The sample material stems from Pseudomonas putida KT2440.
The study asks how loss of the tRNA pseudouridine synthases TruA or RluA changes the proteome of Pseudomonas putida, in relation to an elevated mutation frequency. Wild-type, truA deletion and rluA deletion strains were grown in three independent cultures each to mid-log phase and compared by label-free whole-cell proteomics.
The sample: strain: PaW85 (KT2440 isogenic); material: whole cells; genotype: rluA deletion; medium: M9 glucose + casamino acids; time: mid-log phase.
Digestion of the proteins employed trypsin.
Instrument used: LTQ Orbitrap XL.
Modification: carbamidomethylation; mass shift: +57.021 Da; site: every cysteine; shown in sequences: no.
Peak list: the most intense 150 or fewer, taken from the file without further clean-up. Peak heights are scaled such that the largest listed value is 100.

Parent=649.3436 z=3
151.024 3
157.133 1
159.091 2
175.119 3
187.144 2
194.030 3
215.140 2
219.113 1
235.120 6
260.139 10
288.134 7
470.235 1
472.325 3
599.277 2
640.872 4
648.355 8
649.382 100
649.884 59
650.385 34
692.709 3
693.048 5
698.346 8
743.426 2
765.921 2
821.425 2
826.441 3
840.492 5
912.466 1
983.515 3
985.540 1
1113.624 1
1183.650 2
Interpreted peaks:
y4: 470.235
y5: 599.277
y6: 698.346
y9: 983.515
y14^2: 765.921
b2: 288.134
y15-17^2: 821.425
a2: 260.139
internal IT-28: 187.144
internal IT: 215.140
internal PH: 235.120
immonium W: 159.091
Proposed sequence: TWQPHITVATIVEHEGK (confidence 99%)
Modified residues: none
Elemental formula: C88H136N24O26
Theoretical neutral mass: 1945.0058 Da
Matched intensity: 16%
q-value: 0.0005
Source protein: Phosphatase NudJ (nudJ, Q88FS0)
Protein's organism: Pseudomonas putida
Order not shown by the fragments: T1-W2, P4-V8, A9-I11, H14-K17